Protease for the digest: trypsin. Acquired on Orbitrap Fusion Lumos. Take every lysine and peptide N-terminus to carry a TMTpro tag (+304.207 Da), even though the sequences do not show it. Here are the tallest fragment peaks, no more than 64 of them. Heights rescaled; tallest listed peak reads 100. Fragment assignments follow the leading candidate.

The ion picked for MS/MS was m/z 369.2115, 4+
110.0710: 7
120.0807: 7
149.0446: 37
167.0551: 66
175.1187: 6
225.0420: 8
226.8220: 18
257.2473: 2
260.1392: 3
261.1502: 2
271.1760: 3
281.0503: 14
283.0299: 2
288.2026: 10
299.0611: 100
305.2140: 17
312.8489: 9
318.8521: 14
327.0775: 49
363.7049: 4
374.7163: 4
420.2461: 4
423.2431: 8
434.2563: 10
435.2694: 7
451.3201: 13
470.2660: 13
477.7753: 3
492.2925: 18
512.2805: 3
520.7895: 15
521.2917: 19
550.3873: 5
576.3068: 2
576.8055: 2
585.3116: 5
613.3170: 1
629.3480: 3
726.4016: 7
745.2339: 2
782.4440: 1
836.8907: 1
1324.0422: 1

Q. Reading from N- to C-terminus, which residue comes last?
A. R (arginine).

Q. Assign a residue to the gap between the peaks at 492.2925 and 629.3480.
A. Peak-to-peak difference 137.0555; matches histidine (H), residue mass 137.0589.

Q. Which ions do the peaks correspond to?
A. 110.0710 = H immonium, 120.0807 = F immonium, 175.1187 = y1, 271.1760 = y2-NH3, 288.2026 = y2, 305.2140 = whole tag, 363.7049 = y6++, 374.7163 = b4++, 423.2431 = b5++, 434.2563 = b1, 435.2694 = y3, 470.2660 = y8++, 492.2925 = y4, 512.2805 = y9-NH3++, 520.7895 = y9++, 521.2917 = y9++ M+1, 629.3480 = y5, 726.4016 = y6

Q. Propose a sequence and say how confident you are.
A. Q(+0.98)TGRPHGFLR
Estimated confidence: confident

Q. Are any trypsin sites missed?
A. None present.